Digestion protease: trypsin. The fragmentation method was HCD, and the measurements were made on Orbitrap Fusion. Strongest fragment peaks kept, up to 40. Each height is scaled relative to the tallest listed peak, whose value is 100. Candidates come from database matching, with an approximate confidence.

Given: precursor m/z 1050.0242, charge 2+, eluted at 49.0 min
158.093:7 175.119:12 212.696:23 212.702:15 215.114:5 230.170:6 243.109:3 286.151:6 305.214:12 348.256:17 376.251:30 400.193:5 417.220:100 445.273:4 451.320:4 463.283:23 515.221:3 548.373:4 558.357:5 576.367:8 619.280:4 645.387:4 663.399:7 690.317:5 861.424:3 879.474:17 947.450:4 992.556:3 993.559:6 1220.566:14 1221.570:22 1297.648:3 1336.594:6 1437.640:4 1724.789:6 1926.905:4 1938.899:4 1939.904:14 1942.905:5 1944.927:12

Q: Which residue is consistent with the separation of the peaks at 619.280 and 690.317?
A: The peaks are 71.037 apart, matching alanine (A) with residue mass 71.037.

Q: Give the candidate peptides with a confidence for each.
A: {"(tmtpro)-ASLSTDIC(cam)SGLASDGGGAR": "confident, 99%"}

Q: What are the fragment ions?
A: 158.093 [y(1)-NH3], 175.119 [y(1)], 243.109 [int(GGGA)], 286.151 [y(3)-NH3], 305.214 [tag ion], 348.256 [a(1)], 376.251 [b(1)], 400.193 [y(5)-NH3], 417.220 [y(5)], 445.273 [b(2)-H2O], 463.283 [b(2)], 515.221 [y(6)-NH3], 548.373 [a(3)], 558.357 [b(3)-H2O], 576.367 [b(3)], 619.280 [y(7)], 645.387 [b(4)-H2O], 663.399 [b(4)], 690.317 [y(8)], 879.474 [b(6)], 947.450 [y(11)], 992.556 [b(7)], 1220.566 [y(13)]